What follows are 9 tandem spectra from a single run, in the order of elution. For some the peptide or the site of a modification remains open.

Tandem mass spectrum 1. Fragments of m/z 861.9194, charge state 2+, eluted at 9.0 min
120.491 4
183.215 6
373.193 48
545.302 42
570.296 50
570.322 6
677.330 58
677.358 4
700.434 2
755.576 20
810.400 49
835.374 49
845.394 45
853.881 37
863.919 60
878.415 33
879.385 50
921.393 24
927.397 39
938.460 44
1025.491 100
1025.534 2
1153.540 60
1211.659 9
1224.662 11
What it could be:
1) ADALQAGASQFE(cam)TSAAK, unlikely, 35%
2) other, likely, 65%
Peak labels: 810.40 (y7), 938.46 (y8), 1025.49 (y9), 1153.54 (y11)

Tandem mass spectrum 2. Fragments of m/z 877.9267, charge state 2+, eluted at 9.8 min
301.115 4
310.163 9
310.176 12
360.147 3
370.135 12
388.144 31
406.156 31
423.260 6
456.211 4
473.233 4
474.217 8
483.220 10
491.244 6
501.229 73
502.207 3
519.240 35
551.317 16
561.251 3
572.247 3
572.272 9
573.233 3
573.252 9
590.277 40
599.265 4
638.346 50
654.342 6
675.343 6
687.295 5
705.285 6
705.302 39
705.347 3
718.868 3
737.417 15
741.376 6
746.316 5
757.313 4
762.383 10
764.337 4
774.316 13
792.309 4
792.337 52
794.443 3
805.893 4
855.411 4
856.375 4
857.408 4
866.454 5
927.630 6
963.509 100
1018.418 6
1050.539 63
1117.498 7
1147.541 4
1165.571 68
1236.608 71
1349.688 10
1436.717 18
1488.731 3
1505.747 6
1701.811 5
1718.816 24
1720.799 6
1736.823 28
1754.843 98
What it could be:
1) (cam)-SSSSLADSPEVSQIYK, probable, 85%
2) other, unlikely, 15%
Peak labels: 310.18 (y2), 423.26 (y3), 551.32 (y4), 638.35 (y5), 737.42 (y6), 866.45 (y7), 963.51 (y8), 1050.54 (y9), 1165.57 (y10), 1236.61 (y11), 1349.69 (y12), 675.34 (y12++), 1436.72 (y13), 718.87 (y13++), 762.38 (y14++), 805.89 (y15++), 406.16 (b4), 519.24 (b5), 590.28 (b6), 705.30 (b7), 792.34 (b8), 1018.42 (b10), 1117.50 (b11), 1147.54 (y10-H2O), 1505.75 (y14-H2O), 301.12 (b3-H2O), 388.14 (b4-H2O), 501.23 (b5-H2O), 572.27 (b6-H2O), 687.30 (b7-H2O), 774.32 (b8-H2O), 491.24 (a5), 764.34 (a8), 1754.84 (parent), 654.34 (internal PEVSQI)

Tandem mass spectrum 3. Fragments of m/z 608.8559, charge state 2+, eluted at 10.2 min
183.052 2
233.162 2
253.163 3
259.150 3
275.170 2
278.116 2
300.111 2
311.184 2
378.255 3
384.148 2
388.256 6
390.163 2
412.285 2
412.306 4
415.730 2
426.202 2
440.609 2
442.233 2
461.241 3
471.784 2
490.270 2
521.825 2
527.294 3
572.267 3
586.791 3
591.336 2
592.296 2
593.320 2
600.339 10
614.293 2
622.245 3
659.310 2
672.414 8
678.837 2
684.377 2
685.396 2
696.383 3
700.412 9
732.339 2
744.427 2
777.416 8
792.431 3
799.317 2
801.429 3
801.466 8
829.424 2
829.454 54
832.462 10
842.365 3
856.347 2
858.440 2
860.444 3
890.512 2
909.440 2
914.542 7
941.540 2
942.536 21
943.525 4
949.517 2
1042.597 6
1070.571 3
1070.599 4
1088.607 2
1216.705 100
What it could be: unassigned

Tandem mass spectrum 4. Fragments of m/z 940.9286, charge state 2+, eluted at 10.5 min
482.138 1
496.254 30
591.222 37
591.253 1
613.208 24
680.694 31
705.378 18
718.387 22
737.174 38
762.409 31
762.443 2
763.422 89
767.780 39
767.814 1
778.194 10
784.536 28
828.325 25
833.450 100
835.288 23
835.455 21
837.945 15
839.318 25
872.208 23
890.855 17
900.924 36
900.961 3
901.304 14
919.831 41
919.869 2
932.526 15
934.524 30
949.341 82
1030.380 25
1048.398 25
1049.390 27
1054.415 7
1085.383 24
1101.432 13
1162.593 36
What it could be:
1) (cam)-STDTEEDNVAGPLFSNK, possible, 40%
2) other, possible, 60%
Peak labels: 705.38 (y6), 762.41 (y7), 833.45 (y8), 932.53 (y9), 591.22 (b5), 835.29 (b7), 949.34 (b8), 1048.40 (b9), 1030.38 (b9-H2O), 1101.43 (b10-H2O)

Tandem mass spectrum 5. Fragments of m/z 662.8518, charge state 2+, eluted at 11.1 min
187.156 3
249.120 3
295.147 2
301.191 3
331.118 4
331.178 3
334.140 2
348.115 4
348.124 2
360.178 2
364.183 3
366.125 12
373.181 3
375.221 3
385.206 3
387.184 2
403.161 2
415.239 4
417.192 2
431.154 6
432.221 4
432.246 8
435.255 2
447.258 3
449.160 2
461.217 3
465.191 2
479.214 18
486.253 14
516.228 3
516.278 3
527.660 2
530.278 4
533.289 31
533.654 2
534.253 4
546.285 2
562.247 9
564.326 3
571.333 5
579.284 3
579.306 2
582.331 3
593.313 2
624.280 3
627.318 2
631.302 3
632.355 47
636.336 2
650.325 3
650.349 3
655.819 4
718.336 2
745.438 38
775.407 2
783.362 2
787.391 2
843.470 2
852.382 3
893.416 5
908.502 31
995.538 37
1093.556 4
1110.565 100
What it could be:
1) TIDSYIVTGDIK, confident, 99%
Peak labels: 375.22 (y3), 432.25 (y4), 533.29 (y5), 632.36 (y6), 745.44 (y7), 908.50 (y8), 995.54 (y9), 1110.57 (y10), 417.19 (b4), 562.25 (b5-H2O), 348.12 (internal DSY-H2O), 364.18 (internal SYI), 366.13 (internal DSY), 387.18 (internal TGDI)

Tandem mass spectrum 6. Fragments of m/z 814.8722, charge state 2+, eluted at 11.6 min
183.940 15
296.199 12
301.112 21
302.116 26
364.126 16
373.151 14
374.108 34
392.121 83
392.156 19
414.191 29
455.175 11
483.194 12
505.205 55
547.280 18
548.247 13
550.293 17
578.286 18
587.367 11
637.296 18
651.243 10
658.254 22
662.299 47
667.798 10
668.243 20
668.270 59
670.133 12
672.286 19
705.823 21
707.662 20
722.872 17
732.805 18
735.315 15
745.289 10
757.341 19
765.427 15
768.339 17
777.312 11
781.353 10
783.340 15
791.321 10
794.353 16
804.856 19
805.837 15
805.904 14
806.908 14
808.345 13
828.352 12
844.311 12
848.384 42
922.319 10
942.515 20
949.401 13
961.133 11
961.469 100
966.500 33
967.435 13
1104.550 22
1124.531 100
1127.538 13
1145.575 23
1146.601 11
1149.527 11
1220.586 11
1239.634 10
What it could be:
1) (cam)-SSC(cam)IYLWDANTNK, likely, 75%
2) other, unlikely, 25%
Peak labels: 547.28 (y5), 848.38 (y7), 961.47 (y8), 1124.53 (y9), 392.12 (b3), 505.21 (b4), 668.27 (b5), 781.35 (b6), 967.44 (b7), 1220.59 (y10-NH3), 374.11 (b3-H2O), 364.13 (a3), 301.11 (internal DAN), 373.15 (internal WDA)

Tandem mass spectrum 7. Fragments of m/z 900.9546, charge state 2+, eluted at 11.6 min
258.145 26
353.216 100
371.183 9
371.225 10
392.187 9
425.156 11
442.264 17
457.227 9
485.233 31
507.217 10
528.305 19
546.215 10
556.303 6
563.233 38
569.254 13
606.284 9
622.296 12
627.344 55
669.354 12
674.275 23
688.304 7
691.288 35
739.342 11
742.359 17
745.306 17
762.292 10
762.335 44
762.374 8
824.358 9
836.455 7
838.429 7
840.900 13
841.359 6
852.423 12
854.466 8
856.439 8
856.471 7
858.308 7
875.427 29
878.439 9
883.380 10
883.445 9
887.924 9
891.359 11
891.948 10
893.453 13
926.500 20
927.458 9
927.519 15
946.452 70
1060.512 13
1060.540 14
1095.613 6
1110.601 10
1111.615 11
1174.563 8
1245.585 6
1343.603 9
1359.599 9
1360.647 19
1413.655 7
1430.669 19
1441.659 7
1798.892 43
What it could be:
1) (cam)-VTIANADLALAQGDTDR, likely, 75%
2) other, unlikely, 25%
Peak labels: 563.23 (y5), 691.29 (y6), 762.34 (y7), 875.43 (y8), 946.45 (y9), 1174.56 (y11), 1245.59 (y12), 1430.67 (y14), 258.15 (b2), 371.23 (b3), 442.26 (b4), 556.30 (b5), 627.34 (b6), 742.36 (b7), 926.50 (b9), 1110.60 (b11), 546.22 (y5-NH3), 674.28 (y6-NH3), 745.31 (y7-NH3), 1413.66 (y14-NH3), 353.22 (b3-H2O), 838.43 (b8-NH3), 528.31 (a5), 891.95 (parent-H2O++)

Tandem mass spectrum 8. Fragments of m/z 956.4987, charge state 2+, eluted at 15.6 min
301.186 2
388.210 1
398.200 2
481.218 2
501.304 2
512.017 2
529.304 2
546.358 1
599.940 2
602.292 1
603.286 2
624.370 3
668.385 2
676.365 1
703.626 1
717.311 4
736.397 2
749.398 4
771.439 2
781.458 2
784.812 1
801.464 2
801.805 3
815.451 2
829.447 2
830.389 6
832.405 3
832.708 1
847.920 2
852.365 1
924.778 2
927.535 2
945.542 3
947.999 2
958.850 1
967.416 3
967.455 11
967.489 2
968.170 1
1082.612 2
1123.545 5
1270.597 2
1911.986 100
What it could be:
1) SIQSLLFGVHLDSNEPR, probable, 90%
Peak labels: 602.29 (y5), 717.31 (y6), 830.39 (y7), 967.46 (y8), 1123.55 (y10), 1270.60 (y11), 529.30 (b5), 945.54 (b9), 1082.61 (b10), 847.92 (y15-NH3++), 398.20 (b4-H2O), 624.37 (b6-H2O), 771.44 (b7-H2O), 829.45 (b8-NH3), 927.54 (b9-H2O), 301.19 (a3), 501.30 (a5), 948.00 (parent-NH3++), 1911.99 (parent)

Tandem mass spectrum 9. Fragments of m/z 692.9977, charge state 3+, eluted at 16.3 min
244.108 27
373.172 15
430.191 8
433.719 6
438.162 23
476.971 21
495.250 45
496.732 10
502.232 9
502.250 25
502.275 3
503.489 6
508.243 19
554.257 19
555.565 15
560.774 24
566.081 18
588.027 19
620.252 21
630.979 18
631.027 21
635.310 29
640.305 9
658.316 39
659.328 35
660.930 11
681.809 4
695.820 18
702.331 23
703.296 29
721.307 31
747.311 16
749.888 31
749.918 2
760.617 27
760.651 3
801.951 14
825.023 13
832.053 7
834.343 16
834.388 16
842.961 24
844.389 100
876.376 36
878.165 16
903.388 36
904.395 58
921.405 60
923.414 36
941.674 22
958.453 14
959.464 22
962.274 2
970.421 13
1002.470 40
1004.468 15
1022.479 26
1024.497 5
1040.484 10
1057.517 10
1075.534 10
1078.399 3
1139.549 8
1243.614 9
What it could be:
1) (cam)-FYDHTLSVVNWYSNFK, likely, 70%
2) other, unlikely, 30%
Peak labels: 495.25 (y4), 658.32 (y5), 844.39 (y6), 958.45 (y7), 1057.52 (y8), 1243.61 (y10), 620.25 (b4), 721.31 (b5), 834.39 (b6), 921.41 (b7), 640.31 (y5-H2O), 1040.48 (y8-NH3), 1139.55 (y9-NH3), 703.30 (b5-H2O), 903.39 (b7-H2O), 1002.47 (b8-H2O)

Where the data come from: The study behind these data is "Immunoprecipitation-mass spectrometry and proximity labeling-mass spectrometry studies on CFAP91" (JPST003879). Origin (species): Mus musculus. Sample details: method: nanoLC-MS/MS, timsTOF Pro. The protease here was trypsin.